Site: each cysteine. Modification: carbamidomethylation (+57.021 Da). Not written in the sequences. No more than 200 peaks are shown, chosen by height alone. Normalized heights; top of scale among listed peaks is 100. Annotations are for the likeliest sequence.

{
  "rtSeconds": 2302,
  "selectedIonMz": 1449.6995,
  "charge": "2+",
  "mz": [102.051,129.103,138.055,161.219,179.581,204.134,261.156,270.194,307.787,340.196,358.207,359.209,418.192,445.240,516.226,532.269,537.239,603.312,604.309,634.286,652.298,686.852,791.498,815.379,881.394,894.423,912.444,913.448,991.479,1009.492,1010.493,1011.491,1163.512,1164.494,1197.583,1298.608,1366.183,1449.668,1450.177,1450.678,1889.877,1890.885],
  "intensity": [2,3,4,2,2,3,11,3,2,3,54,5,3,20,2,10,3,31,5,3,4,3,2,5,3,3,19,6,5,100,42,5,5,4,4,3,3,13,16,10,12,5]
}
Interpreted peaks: 204.134 -> y2 +GK; 261.156 -> y3 +G; 358.207 -> y4 +P; 445.240 -> y5 +S; 532.269 -> y6 +S; 603.312 -> y7 +A; 815.379 -> y9 +PD; 912.444 -> y10 +P; 1009.492 -> y11 +P; 1197.583 -> y13 +ST; 1298.608 -> y14 +T; 270.194 -> b2 +IR; 1163.512 -> b12; 1889.877 -> b19; 129.103 -> y1-H2O; 340.196 -> y4-H2O; 894.423 -> y10-H2O; 991.479 -> y11-H2O; 359.209 -> y4 isotope; 913.448 -> y10 isotope; 1010.493 -> y11 isotope; 1011.491 -> y11 2nd isotope; 1890.885 -> b19 isotope
Candidates, best first:
  IRGSSPSSCGSSPLNITSTPPPDASSPGGK (confidence 90%)
PTMs: only the fixed ones
Elemental formula: C119H196N36O46S
Calculated monoisotopic mass: 2897.3825 Da
Error: +0.7 ppm
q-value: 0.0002
From protein: Basic helix-loop-helix ARNT-like protein 1 (BMAL1, O00327)
Organism: Homo sapiens
Precursor neutral mass: 2897.384 Da

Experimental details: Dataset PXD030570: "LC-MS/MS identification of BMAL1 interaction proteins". This one is from Homo sapiens. The study examines how the circadian clock protein BMAL1 protects primate mesenchymal progenitor cells from aging by stabilizing heterochromatin and silencing LINE1. This dataset identifies BMAL1-interacting proteins by pull-down with BMAL1 as bait compared with a luciferase (Luc) control, followed by LC-MS/MS. Proteins were cut into peptides with trypsin. Which instrument and fragmentation? Q Exactive and HCD.